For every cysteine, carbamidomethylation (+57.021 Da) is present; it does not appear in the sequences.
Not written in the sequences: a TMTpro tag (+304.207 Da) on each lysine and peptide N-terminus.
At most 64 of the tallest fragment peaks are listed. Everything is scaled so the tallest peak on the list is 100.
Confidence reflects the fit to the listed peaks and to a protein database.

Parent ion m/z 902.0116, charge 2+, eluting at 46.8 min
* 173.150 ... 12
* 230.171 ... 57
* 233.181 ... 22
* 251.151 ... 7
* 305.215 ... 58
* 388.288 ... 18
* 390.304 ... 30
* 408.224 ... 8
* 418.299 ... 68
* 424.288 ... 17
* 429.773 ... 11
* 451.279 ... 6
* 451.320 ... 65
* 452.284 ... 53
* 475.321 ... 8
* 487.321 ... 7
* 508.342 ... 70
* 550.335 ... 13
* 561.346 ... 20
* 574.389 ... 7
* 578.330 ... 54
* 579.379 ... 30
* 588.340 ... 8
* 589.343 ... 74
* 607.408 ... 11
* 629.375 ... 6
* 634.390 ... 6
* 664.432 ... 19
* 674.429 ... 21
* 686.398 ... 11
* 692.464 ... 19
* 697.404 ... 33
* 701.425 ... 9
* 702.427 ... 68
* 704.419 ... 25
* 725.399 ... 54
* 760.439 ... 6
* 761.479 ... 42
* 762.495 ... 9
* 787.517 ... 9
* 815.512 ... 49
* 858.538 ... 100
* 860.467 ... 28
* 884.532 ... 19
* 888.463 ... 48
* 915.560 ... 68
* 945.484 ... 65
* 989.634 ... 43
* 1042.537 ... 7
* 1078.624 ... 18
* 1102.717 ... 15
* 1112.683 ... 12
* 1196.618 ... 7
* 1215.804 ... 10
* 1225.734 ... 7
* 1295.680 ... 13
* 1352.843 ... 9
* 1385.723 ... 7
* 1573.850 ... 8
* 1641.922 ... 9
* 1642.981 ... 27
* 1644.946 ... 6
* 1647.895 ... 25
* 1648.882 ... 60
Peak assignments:
451.320: y1
508.342: y2
607.408: y3
664.432: y4
761.479: y5
858.538: y6
429.773: y6^2
915.560: y7
1078.624: y8
1385.723: y10
418.299: b1
578.330: b2
725.399: b3
888.463: b4
945.484: b5
1042.537: b6
1196.618: b8
1295.680: b9
390.304: a1
550.335: a2
697.404: a3
860.467: a4
408.224: int PPGVG
305.215: tag ion
Proposed sequence: LCFYGPPGVGK, probability 0.99
Modifications: only the fixed ones; Mass error: +2.2 ppm; Intensity explained: 52%; Cleavages seen: 10 of 10; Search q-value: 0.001; Protein: Lon protease homolog, mitochondrial (LONP1, P36776); Residues: 519-529; Taxon: Homo sapiens; Residues whose order the peaks leave open: none

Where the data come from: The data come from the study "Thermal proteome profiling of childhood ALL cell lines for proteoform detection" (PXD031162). Taxon: Homo sapiens. Thermal proteome profiling of 20 childhood B cell precursor acute lymphoblastic leukemia cell lines was used to detect functional proteoform groups from peptide melting curves and to link proteoform thermal stability to drug sensitivity. Each TMTpro 16-plex set combines eight heating temperatures (41–63 °C) of two cell lines and was deeply fractionated by HiRIEF before LC-MS/MS. Experimental condition: material: cells; health: childhood B cell precursor acute lymphoblastic leukemia; extract: soluble protein after heat treatment; fraction: 56. The protease here was trypsin. Fragmentation by HCD; spectra measured on Q Exactive HF.